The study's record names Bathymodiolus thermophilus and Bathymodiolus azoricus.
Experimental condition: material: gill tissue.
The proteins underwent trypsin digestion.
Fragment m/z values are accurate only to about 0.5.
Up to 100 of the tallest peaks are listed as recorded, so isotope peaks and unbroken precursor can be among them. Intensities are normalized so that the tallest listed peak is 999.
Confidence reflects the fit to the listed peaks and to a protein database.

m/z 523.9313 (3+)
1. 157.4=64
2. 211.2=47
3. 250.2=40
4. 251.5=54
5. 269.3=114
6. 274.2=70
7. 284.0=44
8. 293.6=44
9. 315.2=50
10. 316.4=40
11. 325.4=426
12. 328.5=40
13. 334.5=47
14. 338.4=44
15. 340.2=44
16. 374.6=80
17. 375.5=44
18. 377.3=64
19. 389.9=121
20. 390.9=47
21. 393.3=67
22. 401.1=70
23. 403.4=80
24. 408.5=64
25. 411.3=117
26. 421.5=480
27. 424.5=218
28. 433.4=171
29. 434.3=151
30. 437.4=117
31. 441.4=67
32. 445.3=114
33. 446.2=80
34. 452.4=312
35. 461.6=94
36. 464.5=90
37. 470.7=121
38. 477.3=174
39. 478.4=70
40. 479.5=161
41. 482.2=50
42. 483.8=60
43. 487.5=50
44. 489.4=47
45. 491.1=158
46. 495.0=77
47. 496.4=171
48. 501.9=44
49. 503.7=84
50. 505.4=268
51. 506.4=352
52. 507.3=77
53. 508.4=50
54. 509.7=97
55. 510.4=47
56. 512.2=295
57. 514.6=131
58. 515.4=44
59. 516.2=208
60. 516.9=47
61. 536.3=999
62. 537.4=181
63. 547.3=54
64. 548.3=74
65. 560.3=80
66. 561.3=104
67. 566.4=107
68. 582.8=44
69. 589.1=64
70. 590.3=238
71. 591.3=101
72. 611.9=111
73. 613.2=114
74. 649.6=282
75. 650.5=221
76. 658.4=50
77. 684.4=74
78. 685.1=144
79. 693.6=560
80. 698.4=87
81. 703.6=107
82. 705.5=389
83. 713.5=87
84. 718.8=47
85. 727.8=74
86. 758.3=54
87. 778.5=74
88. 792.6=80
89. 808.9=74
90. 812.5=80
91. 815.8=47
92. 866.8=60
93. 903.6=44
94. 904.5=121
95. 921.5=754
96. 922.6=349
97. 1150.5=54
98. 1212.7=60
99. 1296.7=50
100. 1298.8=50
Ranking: {"AIYELDSELDFVR": "99%"}
PTMs: none | Mass error: -0.1 ppm | Share of listed intensity explained: 52% | Cleavages seen: 11 of 12 | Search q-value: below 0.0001 | Observed mass: 1568.772 Da | Residues whose order the peaks leave open: A1-I2
Assignments: 274.2 is y2, 325.4 is y5^2, 389.9 is y6^2, 403.4 is y3-H2O, 421.5 is y3, 424.5 is y7-H2O^2, 433.4 is y7^2, 452.4 is b8-H2O^2, 461.6 is b8^2, 477.3 is b4, 478.4 is b4 13C, 491.1 is y8^2, 536.3 is y4, 537.4 is y4 13C, 547.3 is y9^2, 566.4 is b10-H2O^2, 590.3 is b5, 591.3 is b5 13C, 611.9 is y10^2, 649.6 is y5, 693.6 is y11^2, 698.4 is b12^2, 705.5 is b6, 778.5 is y6, 792.6 is b7, 921.5 is b8, 922.6 is b8 13C, 1296.7 is b11